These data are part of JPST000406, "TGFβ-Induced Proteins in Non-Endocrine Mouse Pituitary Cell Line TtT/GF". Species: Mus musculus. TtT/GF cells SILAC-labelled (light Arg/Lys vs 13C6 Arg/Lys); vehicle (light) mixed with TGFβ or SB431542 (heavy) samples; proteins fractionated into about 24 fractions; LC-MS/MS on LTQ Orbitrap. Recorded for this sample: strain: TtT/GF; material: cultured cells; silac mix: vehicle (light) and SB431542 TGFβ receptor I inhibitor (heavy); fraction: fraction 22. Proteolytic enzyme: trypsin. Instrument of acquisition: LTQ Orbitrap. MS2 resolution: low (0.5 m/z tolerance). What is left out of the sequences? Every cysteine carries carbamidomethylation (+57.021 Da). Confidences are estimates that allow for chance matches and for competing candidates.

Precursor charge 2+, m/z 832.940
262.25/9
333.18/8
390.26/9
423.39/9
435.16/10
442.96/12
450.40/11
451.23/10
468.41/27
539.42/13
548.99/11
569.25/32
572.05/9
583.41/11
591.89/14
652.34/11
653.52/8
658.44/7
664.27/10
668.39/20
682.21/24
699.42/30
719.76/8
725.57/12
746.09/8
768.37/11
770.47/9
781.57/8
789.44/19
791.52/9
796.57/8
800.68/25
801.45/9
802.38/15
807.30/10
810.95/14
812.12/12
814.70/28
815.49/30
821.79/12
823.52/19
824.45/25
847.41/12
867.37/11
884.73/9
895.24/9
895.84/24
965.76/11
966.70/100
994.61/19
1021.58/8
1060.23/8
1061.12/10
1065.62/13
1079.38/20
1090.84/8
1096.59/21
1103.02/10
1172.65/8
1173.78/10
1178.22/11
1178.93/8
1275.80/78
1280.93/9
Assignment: DNCPLVANLVTSSLR(+6), 99%
Monoisotopic mass: 1663.8659 Da | Bond coverage: 9 of 14 | From protein: DNA polymerase delta catalytic subunit (Pold1, P52431) | Location: 833-847 | Residues the ladder does not order: D1-C3, S12-R15
Assignments: 390.26 -> b3; 450.40 -> y4-H2O; 468.41 -> y4; 569.25 -> y5; 583.41 -> b5-NH3; 668.39 -> y6; 682.21 -> b6-NH3; 699.42 -> b6; 770.47 -> b7; 781.57 -> y7; 867.37 -> b8-NH3; 966.70 -> y9; 1065.62 -> y10; 1096.59 -> b10; 1178.93 -> y11; 1275.80 -> y12